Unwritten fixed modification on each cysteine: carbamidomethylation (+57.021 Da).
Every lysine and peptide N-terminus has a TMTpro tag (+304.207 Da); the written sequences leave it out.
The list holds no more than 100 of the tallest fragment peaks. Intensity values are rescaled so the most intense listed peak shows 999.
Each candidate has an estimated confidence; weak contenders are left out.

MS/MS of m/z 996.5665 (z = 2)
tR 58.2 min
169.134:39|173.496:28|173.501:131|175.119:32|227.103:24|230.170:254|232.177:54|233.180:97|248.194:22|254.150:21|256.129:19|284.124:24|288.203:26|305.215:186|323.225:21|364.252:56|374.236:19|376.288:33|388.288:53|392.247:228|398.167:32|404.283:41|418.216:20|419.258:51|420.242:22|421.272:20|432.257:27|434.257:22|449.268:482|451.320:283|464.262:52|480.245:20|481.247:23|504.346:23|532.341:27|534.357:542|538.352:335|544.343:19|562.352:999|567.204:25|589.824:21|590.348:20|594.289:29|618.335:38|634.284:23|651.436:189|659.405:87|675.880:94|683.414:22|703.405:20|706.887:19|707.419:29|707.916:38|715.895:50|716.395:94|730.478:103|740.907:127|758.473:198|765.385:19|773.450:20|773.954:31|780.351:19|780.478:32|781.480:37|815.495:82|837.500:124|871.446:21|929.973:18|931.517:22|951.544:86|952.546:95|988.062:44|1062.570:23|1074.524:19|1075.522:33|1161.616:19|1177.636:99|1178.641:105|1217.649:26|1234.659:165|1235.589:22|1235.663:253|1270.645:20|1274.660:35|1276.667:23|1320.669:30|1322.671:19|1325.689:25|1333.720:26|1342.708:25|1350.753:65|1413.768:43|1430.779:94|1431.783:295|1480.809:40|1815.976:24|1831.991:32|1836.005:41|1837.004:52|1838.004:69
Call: SGLPVGPENGELSK
Est. probability: 0.99
Other contenders: none found
Mods: only the fixed ones | Molecular formula: C75[13C]14H148N18[15N]4O28 | Monoisotopic mass: 1991.1185 Da | Precursor error: -0.0 ppm | Share of listed intensity explained: 61% | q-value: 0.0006 | Protein match: Signal recognition particle receptor subunit alpha (Srpra, Q3KRC3) | Protein's organism: Rattus norvegicus
Identified fragments:
227.103  int. PE
254.150  int. PVG
284.124  int. GPE
305.215  tag ion
364.252  a1
392.247  b1
398.167  int. GPEN
421.272  a2
449.268  b2
451.320  y1
480.245  int. PVGPE
534.357  a3
538.352  y2
544.343  b3-18
562.352  b3
594.289  int. PVGPEN
651.436  y3
659.405  b4
706.887  y11-18^2
715.895  y11^2
730.478  a5
758.473  b5
780.478  y4
815.495  b6
837.500  y5
951.544  y6
952.546  y6 13C
988.062  precursor-17^2
1062.570  y7-18
1177.636  y8
1178.641  y8 13C
1234.659  y9
1333.720  y10
1430.779  y11

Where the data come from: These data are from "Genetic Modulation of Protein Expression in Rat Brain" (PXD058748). This sample is of Rattus norvegicus origin. The sample: material: whole brain. The digesting enzyme was trypsin. Mass spectrometer Orbitrap Fusion, fragmentation HCD.